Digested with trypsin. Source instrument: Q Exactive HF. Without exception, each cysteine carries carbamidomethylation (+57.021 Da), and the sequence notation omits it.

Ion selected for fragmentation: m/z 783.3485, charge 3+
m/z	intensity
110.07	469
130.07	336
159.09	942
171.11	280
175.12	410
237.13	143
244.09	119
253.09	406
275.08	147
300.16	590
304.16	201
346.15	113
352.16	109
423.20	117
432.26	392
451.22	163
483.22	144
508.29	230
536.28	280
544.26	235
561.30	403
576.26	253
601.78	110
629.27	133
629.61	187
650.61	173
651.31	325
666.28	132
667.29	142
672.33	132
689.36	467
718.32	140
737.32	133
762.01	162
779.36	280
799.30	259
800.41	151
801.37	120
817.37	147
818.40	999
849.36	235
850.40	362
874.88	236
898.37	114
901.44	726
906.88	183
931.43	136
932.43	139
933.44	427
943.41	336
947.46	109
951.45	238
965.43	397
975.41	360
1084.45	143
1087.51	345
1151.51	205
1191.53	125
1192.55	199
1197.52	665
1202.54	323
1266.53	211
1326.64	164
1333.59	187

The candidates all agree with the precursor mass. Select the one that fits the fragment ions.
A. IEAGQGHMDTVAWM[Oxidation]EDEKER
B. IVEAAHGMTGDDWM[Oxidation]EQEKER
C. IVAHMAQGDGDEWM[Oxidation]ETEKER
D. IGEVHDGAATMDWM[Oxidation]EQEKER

D, IGEVHDGAATMDWM[Oxidation]EQEKER.

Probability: 0.99
Identified fragments:
y1 +R: 175.12
y2 +E: 304.16
y3 +K: 432.26
y4 +E: 561.30
y5 +Q: 689.36
y6 +E: 818.40
y7 +M[Oxidation]: 965.43
y7++: 483.22
y8 +W: 1151.51
y8++: 576.26
y9 +D: 1266.53
y14++: 849.36
y15++ +D: 906.88
y16++ +H: 975.41
b2 +IG: 171.11
b3 +E: 300.16
b5 +VH: 536.28
b6 +D: 651.31
b8 +GA: 779.36
b9 +A: 850.40
b10 +T: 951.45
b12 +MD: 1197.52
y5-NH3: 672.33
y6-NH3: 801.37
y7-CH4SO: 901.44
y7-CH4SO++: 451.22
y8-CH4SO: 1087.51
y8-CH4SO++: 544.26
y9-CH4SO: 1202.54
y14-CH4SO++: 817.37
y15-CH4SO++: 874.88
y15-NH3++: 898.37
y16-CH4SO++: 943.41
b10-H2O: 933.44
a5: 508.29
prec-CH4SO+++: 762.01
internal VH: 237.13
internal DGA: 244.09
internal HD: 253.09
internal VHD: 352.16
internal GEVH: 423.20
immonium H: 110.07
immonium W: 159.09